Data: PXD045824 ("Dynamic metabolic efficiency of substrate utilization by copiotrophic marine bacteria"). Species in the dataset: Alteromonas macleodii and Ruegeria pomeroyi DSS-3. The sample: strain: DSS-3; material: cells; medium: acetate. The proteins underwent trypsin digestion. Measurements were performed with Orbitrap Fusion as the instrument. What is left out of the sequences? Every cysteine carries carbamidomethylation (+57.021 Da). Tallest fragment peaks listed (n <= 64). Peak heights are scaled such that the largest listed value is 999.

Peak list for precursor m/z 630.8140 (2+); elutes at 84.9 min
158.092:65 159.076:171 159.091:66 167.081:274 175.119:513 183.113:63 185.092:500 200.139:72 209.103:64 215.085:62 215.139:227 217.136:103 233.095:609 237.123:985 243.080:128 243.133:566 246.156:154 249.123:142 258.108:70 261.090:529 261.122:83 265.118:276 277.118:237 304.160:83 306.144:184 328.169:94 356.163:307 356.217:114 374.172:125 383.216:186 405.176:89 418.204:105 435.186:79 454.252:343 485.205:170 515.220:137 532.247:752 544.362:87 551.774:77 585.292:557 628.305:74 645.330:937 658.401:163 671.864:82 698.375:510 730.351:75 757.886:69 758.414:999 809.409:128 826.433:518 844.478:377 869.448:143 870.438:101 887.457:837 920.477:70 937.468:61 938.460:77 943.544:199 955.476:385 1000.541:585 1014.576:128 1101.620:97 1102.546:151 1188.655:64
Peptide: SAFEQLMAHAR
Estimated confidence: 90%
Modifications: none
Elemental formula: C54H85N17O16S
Precursor error: +4.2 ppm
Intensity explained: 26%
Bond coverage: 9 of 10
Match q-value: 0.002
Observed mass: 1259.613 Da
Annotation: 158.092 [y1-17], 159.076 [b2], 175.119 [y1], 246.156 [y2], 306.144 [b3], 383.216 [y3], 405.176 [internal-FEQ], 435.186 [b4], 454.252 [y4], 551.774 [y9(2+)], 585.292 [y5], 698.375 [y6], 809.409 [y7-17], 826.433 [y7], 937.468 [y8-18], 955.476 [y8], 1102.546 [y9]
Looks chimeric with: EMLELINNER (2+), giving 261.090 [b2], 304.160 [y2], 374.172 [b3], 418.204 [y3], 532.247 [y4], 645.330 [y5], 758.414 [y6], 887.457 [y7], 1000.541 [y8]